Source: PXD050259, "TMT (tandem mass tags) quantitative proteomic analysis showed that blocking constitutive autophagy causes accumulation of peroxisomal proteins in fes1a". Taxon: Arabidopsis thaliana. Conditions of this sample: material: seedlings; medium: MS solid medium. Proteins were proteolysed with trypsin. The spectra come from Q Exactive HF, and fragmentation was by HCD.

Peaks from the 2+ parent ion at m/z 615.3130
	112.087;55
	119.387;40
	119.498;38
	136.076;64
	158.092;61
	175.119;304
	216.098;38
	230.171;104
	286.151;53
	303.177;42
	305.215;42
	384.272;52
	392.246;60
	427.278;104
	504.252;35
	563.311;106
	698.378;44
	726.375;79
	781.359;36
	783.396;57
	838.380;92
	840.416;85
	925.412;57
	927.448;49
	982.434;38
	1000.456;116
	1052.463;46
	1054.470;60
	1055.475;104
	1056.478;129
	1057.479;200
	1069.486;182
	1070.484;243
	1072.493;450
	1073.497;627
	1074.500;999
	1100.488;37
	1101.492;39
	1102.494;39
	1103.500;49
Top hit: (+304.21)-SGGGYGGSQR, 99%
PTMs: a TMTpro tag on the N-terminus
Chemical formula: C44[13C]7H81N15[15N]2O18
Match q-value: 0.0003
Precursor neutral mass: 1228.611 Da
Residues the ladder does not order: none
Identified fragments:
	112.087;55 <R-NH3 immonium>
	119.387;40 <n/a>
	119.498;38 <n/a>
	136.076;64 <Y immonium>
	158.092;61 <y1-NH3>
	175.119;304 <y1>
	216.098;38 <n/a>
	230.171;104 <n/a>
	286.151;53 <y2-NH3>
	303.177;42 <y2>
	305.215;42 <tag ion>
	384.272;52 <n/a>
	392.246;60 <b1>
	427.278;104 <n/a>
	504.252;35 <y5>
	563.311;106 <b4>
	698.378;44 <a5>
	726.375;79 <b5>
	781.359;36 <y8>
	783.396;57 <b6>
	838.380;92 <y9>
	840.416;85 <b7>
	925.412;57 <n/a>
	927.448;49 <b8>
	982.434;38 <n/a>
	1000.456;116 <n/a>
	1052.463;46 <n/a>
	1054.470;60 <n/a>
	1055.475;104 <n/a>
	1056.478;129 <n/a>
	1057.479;200 <n/a>
	1069.486;182 <n/a>
	1070.484;243 <n/a>
	1072.493;450 <n/a>
	1073.497;627 <n/a>
	1074.500;999 <n/a>
	1100.488;37 <n/a>
	1101.492;39 <n/a>
	1102.494;39 <n/a>
	1103.500;49 <n/a>